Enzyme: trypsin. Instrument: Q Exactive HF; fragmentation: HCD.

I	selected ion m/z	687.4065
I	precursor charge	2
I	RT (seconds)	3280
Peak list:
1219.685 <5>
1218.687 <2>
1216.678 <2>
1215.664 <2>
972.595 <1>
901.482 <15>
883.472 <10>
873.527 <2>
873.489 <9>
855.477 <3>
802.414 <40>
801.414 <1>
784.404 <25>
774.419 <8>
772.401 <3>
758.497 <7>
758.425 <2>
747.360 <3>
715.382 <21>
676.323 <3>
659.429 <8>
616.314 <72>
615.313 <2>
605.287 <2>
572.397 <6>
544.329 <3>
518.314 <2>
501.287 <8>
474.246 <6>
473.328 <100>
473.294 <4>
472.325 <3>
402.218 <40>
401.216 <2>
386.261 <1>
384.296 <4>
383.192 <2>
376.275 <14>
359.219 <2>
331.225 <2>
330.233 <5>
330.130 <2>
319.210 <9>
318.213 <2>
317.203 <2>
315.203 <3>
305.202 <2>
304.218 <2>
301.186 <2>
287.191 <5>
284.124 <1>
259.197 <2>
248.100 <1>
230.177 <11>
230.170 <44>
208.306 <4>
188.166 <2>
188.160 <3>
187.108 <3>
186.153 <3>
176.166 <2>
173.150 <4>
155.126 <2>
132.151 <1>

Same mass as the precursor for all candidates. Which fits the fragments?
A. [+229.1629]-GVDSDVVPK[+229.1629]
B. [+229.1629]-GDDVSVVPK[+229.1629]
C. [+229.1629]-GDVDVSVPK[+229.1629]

C
Series b and y, matched ions: 9 for A, 10 for B and 14 for C.

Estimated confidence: secure, 99%
Marked peaks:
m/z 187.11: internal VS
m/z 230.17: intact tag
m/z 259.20: a1
m/z 287.19: b1
m/z 330.13: internal DVD
m/z 376.28: y1
m/z 402.22: b2
m/z 473.29: a3
m/z 473.33: y2
m/z 501.29: b3
m/z 572.40: y3
m/z 616.31: b4
m/z 659.43: y4
m/z 715.38: b5
m/z 758.50: y5
m/z 774.42: a6
m/z 784.40: b6-18
m/z 802.41: b6
m/z 873.49: a7
m/z 873.53: y6
m/z 883.47: b7-18
m/z 901.48: b7
m/z 972.60: y7